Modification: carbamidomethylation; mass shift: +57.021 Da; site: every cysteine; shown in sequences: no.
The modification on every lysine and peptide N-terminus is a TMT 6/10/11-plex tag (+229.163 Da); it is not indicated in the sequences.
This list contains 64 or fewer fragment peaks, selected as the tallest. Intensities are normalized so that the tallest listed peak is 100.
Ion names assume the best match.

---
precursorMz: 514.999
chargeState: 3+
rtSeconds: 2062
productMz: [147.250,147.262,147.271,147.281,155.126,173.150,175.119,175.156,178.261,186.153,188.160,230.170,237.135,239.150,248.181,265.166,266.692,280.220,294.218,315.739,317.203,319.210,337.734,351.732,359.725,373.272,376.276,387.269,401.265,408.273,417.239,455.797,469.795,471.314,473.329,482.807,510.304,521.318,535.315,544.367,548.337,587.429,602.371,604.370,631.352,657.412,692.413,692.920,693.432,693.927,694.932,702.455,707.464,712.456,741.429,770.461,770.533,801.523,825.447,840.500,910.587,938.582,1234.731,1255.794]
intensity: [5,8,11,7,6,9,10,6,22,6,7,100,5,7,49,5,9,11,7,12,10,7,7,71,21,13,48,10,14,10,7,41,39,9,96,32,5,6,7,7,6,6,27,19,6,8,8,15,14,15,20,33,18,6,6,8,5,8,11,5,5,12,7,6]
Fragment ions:
y1	376.276
y3	602.371
y5	770.461
b1	587.429
b1^2+	294.218
b2^2+	337.734
b3^2+	387.269
b5^2+	471.314
whole tag	230.170
Matches:
  KSVPAPEK | 90%
Mods: only the fixed ones; Formula: C62[13C]12H126N13[15N]3O18; Theoretical neutral mass: 1541.9750 Da; Explained intensity: 21%; Backbone bonds with an ion: 5 of 7; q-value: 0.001; Precursor neutral mass: 1541.975 Da

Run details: Derived from Cricetulus griseus. The sample: tmt channels: CHO-K1-IgG cells, CHL-YN-IgG cells, lung tissue (triplicates); fraction: 24. Proteins were cut into peptides with trypsin. Acquisition details: instrument Orbitrap Fusion Lumos, fragmentation HCD.